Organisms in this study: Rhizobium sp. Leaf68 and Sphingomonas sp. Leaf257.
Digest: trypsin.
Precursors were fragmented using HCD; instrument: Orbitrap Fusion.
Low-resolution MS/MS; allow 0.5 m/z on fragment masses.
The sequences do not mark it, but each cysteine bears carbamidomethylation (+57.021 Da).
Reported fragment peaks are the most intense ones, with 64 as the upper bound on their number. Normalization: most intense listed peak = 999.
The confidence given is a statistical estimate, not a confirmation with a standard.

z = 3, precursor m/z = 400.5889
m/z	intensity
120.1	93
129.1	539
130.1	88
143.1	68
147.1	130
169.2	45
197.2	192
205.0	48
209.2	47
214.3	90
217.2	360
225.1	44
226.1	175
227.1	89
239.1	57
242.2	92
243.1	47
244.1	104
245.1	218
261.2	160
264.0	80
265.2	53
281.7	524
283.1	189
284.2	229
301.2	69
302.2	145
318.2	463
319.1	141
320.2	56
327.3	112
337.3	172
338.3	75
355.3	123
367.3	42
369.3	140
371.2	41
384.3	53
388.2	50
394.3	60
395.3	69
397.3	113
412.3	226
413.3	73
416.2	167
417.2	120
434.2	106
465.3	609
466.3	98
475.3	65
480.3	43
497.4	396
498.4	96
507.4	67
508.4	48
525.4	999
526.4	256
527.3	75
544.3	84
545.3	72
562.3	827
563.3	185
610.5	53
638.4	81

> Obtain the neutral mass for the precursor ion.
M = (m/z − 1.00728) × 3 = 1198.745 Da.

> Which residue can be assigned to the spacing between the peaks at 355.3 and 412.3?
Measured gap 57.0 versus residue mass 57.0: a match to glycine (G).

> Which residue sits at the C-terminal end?
The residue is lysine (K).

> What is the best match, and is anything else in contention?
1. KLLGILPFGNK	0.99

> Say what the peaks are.
| m/z | ion |
|---|---|
| 147.1 | y1+ |
| 261.2 | y2+ |
| 318.2 | y3+ |
| 465.3 | y4+ |
| 562.3 | y5+ |
| 281.7 | y5++ |
| 242.2 | b2+ |
| 355.3 | b3+ |
| 412.3 | b4+ |
| 525.4 | b5+ |
| 638.4 | b6+ |
| 129.1 | y1-H2O+ |
| 244.1 | y2-NH3+ |
| 301.2 | y3-NH3+ |
| 337.3 | b3-H2O+ |
| 394.3 | b4-H2O+ |
| 507.4 | b5-H2O+ |
| 214.3 | a2+ |
| 327.3 | a3+ |
| 384.3 | a4+ |
| 120.1 | imm(F) |
| 413.3 | b4+ iso1 |
| 466.3 | y4+ iso1 |
| 526.4 | b5+ iso1 |
| 563.3 | y5+ iso1 |

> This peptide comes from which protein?
Toxic anion resistance protein (HKX05_14885, A0A7Y7UR53, Sphingomonas sanguinis), residues 131 to 141; the same sequence is also encoded elsewhere (other genes: 4).

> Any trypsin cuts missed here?
1 found, after K1.

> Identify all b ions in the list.
b2, b3, b4, b5 and b6.

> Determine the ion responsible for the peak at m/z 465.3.
m/z 465.3 = y4+; the last 4 residues (FGNK), charge 1+.